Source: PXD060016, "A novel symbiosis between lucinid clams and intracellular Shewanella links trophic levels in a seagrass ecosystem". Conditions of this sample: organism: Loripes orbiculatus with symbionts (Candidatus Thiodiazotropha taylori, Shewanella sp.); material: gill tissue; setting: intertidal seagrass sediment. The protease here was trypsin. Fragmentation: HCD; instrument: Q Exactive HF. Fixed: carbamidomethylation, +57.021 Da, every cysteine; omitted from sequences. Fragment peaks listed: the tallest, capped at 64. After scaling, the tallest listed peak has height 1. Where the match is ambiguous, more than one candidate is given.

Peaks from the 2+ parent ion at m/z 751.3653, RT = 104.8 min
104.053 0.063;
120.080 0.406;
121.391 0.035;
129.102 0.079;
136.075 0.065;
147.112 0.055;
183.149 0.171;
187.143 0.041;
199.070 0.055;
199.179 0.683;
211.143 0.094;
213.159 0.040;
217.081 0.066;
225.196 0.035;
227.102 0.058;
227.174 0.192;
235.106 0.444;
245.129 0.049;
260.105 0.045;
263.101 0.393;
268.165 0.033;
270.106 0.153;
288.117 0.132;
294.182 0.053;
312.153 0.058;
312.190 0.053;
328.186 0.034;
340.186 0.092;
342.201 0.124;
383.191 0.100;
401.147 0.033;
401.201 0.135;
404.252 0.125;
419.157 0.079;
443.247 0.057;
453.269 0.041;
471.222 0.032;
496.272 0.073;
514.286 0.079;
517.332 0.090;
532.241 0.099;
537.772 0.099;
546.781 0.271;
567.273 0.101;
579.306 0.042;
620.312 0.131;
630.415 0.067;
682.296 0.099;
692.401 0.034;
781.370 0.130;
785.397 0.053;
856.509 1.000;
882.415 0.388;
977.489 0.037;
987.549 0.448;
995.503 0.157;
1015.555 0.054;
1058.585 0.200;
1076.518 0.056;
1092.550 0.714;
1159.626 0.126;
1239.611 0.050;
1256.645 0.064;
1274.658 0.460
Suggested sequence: DFFPLTVDYQEK 0.99
Formula: C71H100N14O22; Intensity explained: 39%; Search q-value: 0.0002; Measured neutral mass: 1500.716 Da; Order not shown by the fragments: D1-F2, Y9-E11
Matched peaks: 120.080 F immonium; 129.102 y1-H2O; 136.075 Y immonium; 147.112 y1; 235.106 a2; 263.101 b2; 294.182 internal PLT-H2O; 312.190 internal PLT; 537.772 y9-H2O++; 546.781 y9++; 567.273 y4; 620.312 b5; 682.296 y5; 781.370 y6; 882.415 y7; 977.489 y8-H2O; 995.503 y8; 1092.550 y9; 1239.611 y10